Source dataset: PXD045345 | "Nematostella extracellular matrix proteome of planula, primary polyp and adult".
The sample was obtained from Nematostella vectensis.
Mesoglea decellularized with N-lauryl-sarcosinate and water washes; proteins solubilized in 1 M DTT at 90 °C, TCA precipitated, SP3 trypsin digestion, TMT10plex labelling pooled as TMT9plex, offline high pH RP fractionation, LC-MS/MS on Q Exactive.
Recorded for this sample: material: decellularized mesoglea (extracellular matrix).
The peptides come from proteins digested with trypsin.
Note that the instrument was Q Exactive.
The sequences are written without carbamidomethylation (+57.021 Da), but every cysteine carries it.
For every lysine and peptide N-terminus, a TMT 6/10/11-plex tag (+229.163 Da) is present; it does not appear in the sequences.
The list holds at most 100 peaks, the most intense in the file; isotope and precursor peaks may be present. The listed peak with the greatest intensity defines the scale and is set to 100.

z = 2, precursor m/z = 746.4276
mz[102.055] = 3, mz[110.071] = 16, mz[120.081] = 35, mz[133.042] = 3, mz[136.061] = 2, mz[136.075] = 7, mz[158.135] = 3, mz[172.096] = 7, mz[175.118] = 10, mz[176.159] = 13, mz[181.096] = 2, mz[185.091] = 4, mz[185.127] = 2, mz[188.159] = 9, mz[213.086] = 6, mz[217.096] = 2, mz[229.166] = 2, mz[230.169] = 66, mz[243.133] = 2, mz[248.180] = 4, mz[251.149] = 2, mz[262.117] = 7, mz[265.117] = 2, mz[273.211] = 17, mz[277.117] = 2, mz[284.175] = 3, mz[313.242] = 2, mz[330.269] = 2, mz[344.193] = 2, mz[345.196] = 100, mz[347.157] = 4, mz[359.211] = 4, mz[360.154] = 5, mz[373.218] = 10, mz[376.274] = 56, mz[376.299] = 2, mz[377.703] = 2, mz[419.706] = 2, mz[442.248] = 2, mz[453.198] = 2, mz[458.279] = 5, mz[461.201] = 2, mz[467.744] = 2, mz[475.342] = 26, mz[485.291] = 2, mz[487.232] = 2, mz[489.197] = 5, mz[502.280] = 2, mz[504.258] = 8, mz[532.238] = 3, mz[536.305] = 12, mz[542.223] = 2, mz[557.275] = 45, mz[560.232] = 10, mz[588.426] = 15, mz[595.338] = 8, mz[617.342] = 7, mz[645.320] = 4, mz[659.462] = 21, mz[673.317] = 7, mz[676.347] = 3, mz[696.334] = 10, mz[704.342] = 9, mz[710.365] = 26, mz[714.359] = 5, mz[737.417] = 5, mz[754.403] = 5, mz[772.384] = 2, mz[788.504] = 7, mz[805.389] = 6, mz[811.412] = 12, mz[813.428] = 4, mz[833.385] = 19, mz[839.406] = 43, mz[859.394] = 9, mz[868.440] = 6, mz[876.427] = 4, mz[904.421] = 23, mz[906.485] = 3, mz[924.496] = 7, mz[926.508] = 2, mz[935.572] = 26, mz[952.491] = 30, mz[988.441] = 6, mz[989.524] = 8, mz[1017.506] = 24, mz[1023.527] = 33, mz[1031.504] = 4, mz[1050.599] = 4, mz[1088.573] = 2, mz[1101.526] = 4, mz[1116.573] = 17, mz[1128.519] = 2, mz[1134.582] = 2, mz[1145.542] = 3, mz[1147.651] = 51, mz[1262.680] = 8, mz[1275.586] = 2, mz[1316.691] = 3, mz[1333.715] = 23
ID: DPDFEALVK (99%)
Chemical formula: C63[13C]8H112N12[15N]2O20; Share of listed intensity explained: 57%; Cleavages seen: 8 of 8; Protein match: AAA+ ATPase domain-containing protein (NEMVEDRAFT_v1g159788, A7RKK0); Residues the ladder does not order: none
Ion assignments:
345.196	b1+
230.169	cleaved tag
376.274	y1+
1147.651	y8+
557.275	b3+
120.081	Imm-F
475.342	y2+
935.572	y6+
1017.506	b7+
904.421	b6+
659.462	y4+
833.385	b5+
1116.573	b8+
588.426	y3+
560.232	PDFEA internal
704.342	b4+
673.317	PDFEAL internal
788.504	y5+
213.086	PD internal
805.389	a5+
737.417	parent-H2O++
489.197	PDFE internal
360.154	PDF internal
1050.599	y7+
876.427	a6+
185.091	PD-CO internal
102.055	Imm-E
676.347	a4+
277.117	FE internal
442.248	b2+
1088.573	a8+
185.127	AL internal